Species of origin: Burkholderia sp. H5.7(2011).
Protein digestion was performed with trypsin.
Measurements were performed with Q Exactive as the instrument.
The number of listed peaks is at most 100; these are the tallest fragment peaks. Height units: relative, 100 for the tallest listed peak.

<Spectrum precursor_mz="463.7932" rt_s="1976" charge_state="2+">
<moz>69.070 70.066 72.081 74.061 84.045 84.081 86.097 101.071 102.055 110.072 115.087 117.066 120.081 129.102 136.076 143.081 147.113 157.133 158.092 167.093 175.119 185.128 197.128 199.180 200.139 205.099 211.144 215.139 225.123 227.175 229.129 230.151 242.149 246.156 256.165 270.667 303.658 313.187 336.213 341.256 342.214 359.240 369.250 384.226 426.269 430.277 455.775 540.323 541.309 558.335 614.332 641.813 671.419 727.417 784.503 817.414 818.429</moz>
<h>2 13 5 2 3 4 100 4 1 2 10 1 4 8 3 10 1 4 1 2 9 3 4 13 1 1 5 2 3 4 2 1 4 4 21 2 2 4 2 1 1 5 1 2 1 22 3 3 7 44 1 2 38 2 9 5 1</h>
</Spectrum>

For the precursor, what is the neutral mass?
With 1.00728 as the proton mass, (m/z − 1.00728) × 2 = 925.572 Da.

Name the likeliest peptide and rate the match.
AALLQAIAR 99%

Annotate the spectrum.
175.119 y1, 246.156 y2, 359.240 y3, 430.277 y4, 558.335 y5, 671.419 y6, 336.213 y6^2, 784.503 y7, 143.081 b2, 256.165 b3, 369.250 b4, 158.092 y1-NH3, 229.129 y2-NH3, 342.214 y3-NH3, 541.309 y5-NH3, 115.087 a2, 341.256 a4, 157.133 AL-CO internal, 185.128 AL internal, 199.180 LL-CO internal, 227.175 LL internal, 242.149 LQ internal, 313.187 LQA internal, 384.226 QAIA internal, 426.269 ALLQ internal, 84.045 Imm-Q-NH3, 86.097 Imm-L/I, 101.071 Imm-Q

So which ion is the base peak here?
It is Imm-L/I at m/z 86.097: the immonium ion of leucine or isoleucine.